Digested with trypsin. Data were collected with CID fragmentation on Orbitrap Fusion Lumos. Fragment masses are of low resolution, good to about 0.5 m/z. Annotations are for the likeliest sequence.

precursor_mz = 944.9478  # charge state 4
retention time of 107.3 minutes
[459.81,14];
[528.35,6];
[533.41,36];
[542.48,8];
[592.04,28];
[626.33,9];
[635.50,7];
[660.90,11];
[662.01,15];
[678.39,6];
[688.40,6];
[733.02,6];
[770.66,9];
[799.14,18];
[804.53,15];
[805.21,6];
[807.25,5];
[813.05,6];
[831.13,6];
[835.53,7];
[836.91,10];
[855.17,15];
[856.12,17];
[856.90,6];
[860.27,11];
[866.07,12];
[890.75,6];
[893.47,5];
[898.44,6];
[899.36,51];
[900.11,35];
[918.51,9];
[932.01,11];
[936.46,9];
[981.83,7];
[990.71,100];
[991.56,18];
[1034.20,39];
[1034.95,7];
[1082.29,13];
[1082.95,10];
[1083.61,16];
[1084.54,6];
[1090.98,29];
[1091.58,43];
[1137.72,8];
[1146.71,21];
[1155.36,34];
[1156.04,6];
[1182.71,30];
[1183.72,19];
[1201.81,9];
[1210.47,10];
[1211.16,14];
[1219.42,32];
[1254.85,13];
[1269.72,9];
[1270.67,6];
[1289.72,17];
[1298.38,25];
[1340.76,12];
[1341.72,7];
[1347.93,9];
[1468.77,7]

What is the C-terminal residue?
K, lysine.

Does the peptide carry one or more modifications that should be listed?
Yep: a TMT 6/10/11-plex tag on the N-terminus, carbamidomethylation on C5, carbamidomethylation on C28 and a TMT 6/10/11-plex tag on K32.

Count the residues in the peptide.
The peptide has 32 residues.

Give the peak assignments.
y4 678.39
y13^2+ 804.53
y14^2+ 855.17
y15^2+ 898.44
y17^2+ 990.71
y17^3+ 660.90
y18^2+ 1034.20
y19^2+ 1090.98
y20^2+ 1155.36
y20^3+ 770.66
y21^2+ 1219.42
y22^2+ 1254.85
y22^3+ 836.91
y23^2+ 1298.38
y23^3+ 866.07
y24^2+ 1347.93
b4 528.35
b5 688.40
b6 835.53
b7 936.46
b8 1083.61
b8^2+ 542.48
b9 1182.71
b9^2+ 592.04
b10 1269.72
b11 1340.76
b12 1468.77
b13^2+ 799.14
b14^2+ 856.12
b18^2+ 1034.95
b7-18 918.51
b8 iso1 1084.54
b9 iso1 1183.72
b10 iso1 1270.67
b11 iso1 1341.72

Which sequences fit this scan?
(tmt)-GAGLC(cam)FTFVSAQQNSPSSTGSGNTEHSC(cam)SSQK(tmt) (confidence 0.99)

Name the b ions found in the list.
b4, b5, b6, b7, b8, b9, b10, b11, b12, b13, b14 and b18.

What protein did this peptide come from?
Serine/threonine-protein kinase tousled-like 2 (TLK2, Q86UE8), residues 168 to 199.

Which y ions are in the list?
y4, y13, y14, y15, y17, y18, y19, y20, y21, y22, y23 and y24.